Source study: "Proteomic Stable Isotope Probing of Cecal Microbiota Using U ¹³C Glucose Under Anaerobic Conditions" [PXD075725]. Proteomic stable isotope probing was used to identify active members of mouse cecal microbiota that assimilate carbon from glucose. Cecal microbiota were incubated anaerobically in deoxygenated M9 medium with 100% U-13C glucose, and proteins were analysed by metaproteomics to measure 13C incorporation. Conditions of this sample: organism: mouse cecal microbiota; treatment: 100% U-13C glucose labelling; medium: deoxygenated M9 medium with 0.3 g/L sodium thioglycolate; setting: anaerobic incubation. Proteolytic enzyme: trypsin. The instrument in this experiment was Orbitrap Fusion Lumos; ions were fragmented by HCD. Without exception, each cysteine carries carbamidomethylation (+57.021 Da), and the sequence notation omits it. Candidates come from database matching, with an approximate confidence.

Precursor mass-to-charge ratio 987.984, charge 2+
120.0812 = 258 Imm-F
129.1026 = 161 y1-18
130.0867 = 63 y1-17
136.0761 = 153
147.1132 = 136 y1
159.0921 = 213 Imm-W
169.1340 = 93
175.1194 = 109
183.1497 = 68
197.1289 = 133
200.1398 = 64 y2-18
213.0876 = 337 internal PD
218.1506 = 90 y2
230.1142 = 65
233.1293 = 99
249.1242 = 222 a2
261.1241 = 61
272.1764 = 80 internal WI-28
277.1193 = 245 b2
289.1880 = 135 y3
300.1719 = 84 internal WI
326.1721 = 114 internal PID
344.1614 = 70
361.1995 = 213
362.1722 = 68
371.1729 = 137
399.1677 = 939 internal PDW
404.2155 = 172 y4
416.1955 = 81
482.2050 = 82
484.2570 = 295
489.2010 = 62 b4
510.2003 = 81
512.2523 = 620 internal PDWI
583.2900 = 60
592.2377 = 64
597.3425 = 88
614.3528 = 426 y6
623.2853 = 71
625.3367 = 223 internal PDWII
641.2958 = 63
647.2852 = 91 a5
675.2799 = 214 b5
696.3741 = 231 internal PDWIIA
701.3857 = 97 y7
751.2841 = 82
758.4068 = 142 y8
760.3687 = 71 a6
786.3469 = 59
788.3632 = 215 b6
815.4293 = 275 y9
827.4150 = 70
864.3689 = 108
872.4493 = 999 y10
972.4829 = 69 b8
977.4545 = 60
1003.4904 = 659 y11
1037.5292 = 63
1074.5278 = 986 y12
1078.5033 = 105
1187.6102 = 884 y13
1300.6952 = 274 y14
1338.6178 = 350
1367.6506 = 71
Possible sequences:
1) FEPDWIIAMGGGSPIDAAK | almost certain
Formula: C90H135N21O27S; Calculated monoisotopic mass: 1973.9557 Da; Bond coverage: 15 of 18; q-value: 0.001; Termini: one end was not made by the enzyme; Order not shown by the fragments: F1-E2, P3-D4, P14-I15